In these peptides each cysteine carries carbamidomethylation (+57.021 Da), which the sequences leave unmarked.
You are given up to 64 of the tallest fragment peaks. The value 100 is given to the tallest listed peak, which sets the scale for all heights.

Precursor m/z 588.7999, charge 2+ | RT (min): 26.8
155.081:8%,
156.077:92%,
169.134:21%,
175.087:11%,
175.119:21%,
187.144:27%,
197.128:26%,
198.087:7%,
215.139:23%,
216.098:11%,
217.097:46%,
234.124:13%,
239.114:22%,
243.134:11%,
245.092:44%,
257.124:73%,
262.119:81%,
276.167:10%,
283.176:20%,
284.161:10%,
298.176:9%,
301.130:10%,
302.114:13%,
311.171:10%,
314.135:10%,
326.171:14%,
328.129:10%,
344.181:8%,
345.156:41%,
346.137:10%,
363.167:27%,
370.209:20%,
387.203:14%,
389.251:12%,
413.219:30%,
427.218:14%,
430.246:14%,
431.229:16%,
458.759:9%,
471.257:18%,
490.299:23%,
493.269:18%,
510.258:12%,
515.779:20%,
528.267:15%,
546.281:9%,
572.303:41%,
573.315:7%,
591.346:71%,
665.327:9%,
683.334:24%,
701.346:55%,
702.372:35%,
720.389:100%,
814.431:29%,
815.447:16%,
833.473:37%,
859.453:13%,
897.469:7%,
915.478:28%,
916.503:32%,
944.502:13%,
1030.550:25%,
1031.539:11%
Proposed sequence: FNTLETTLTH
Estimated confidence: high
Chemical formula: C52H81N13O18
Error: +2.5 ppm
Intensity explained: 49%
Cleavages seen: 8 of 9
Precursor neutral mass: 1175.585 Da
Stretches of unproven order: F1-N2
Peak identities: 156.077 y1, 257.124 y2, 370.209 y3, 471.257 y4, 572.303 y5, 701.346 y6, 814.431 y7, 915.478 y8, 262.119 b2, 363.167 b3, 239.114 y2-H2O, 683.334 y6-H2O, 897.469 y8-H2O, 245.092 b2-NH3, 345.156 b3-H2O, 346.137 b3-NH3, 234.124 a2, 187.144 internal-TL-CO, 197.128 internal-TL-H2O, 198.087 internal-NT-H2O, 215.139 internal-TL, 216.098 internal-NT, 243.134 internal-LE, 326.171 internal-TLE-H2O, 344.181 internal-TLE

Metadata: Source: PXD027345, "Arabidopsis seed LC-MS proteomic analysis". The sample was obtained from Arabidopsis thaliana. Freeze-dried seeds extracted in Tris/sucrose/KCl/MgCl2 buffer with cycloheximide and chloramphenicol; chloroform/methanol precipitation; tryptic digest; Oasis HLB SPE cleanup; nanoAcquity 2-D UPLC coupled to Q Exactive HF. Sample details: strain: Columbia-0; material: germinating seeds; genotype: wild type; extract: total protein, chloroform/methanol precipitation, tryptic digest. Proteins were digested with trypsin. Measured on Q Exactive HF (HCD).